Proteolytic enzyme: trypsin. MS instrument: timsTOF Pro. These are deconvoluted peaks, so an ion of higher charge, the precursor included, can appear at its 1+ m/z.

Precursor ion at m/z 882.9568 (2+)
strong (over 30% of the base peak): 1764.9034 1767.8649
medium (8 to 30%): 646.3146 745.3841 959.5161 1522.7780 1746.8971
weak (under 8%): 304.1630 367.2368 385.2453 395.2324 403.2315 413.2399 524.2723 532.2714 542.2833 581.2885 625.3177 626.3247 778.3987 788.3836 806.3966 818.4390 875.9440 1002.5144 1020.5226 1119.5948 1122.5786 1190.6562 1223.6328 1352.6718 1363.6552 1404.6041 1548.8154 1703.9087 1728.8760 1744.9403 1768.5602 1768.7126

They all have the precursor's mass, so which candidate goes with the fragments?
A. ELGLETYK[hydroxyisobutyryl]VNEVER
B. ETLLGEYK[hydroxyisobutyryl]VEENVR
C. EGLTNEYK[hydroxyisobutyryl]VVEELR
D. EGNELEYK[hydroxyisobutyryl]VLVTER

It's A: ELGLETYK[hydroxyisobutyryl]VNEVER. Matched ions (b and y): 16 for A, 9 for B, 1 for C and 2 for D.

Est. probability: 90%
Assignments:
precursor 1764.9034
y5 646.3146
y6 745.3841
y12 1522.7780
y7 959.5161
y9 1223.6328
b5 542.2833
b7-H2O 788.3836
y10 1352.6718
y8 1122.5786
b4 413.2399
b7 806.3966
a7 778.3987
b8-H2O 1002.5144
b5-H2O 524.2723
y4 532.2714
a4 385.2453
b4-H2O 395.2324
y13++ 818.4390
b6-H2O 625.3177
y2 304.1630
y3 403.2315
b8 1020.5226
b9 1119.5948